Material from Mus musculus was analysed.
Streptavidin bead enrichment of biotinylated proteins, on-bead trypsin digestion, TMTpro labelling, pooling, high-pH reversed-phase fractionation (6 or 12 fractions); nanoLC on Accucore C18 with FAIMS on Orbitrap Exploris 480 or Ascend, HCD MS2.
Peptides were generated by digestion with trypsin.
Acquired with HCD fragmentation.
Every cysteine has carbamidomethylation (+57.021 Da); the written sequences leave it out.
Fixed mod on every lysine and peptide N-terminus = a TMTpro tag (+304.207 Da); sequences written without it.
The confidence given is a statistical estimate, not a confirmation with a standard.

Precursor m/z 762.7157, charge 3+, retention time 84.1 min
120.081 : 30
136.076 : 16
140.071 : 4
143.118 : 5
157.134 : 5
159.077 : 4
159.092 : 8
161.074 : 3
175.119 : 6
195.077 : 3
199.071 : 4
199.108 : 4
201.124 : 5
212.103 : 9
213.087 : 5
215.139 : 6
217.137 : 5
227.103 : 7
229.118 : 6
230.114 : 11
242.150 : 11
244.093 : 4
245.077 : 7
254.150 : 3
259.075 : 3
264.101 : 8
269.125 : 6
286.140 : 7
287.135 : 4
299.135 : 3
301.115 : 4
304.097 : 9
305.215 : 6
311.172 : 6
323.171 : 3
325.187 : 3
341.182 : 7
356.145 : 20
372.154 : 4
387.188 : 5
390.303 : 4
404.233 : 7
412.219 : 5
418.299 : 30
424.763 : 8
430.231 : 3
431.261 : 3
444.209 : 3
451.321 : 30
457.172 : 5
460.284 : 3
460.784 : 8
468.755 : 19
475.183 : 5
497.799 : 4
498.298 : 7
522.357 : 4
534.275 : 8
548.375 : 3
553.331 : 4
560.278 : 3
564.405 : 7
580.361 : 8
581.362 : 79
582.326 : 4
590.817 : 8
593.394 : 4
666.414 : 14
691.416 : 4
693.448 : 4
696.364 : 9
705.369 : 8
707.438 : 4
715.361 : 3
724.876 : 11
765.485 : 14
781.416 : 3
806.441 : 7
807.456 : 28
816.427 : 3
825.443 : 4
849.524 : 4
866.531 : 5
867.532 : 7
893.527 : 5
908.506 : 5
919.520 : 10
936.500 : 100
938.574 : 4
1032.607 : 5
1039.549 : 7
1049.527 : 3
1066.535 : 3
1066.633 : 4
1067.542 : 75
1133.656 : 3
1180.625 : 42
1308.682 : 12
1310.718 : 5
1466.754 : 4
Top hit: IYPEEMIQTGISAIDGMN
Probability correct: 99%
Calculated monoisotopic mass: 2285.1244 Da
Intensity explained: 54%
Bonds covered: 9 of 17
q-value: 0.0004
Taxon: Mus musculus
Measured neutral mass: 2285.125 Da
Cleavage: one end was not made by the enzyme
Explained peaks:
264.101	y2 +MN
418.299	b1 +I
581.362	b2 +Y
807.456	b4 +PE
936.500	b5 +E
1067.542	b6 +M
1180.625	b7 +I
1308.682	b8 +Q
1466.754	b10 +TG
304.097	y3-NH3
1049.527	b6-H2O
390.303	a1
908.506	a5
1039.549	a6
159.077	internal TG
199.108	internal PE-CO
201.124	internal IS
212.103	internal QT-H2O
227.103	internal PE
229.118	internal ID
230.114	internal QT
242.150	internal IQ
269.125	internal QTG-H2O
286.140	internal IDG
287.135	internal QTG
356.145	internal PEE
387.188	internal SAID
136.076	Imm-Y
305.215	whole tag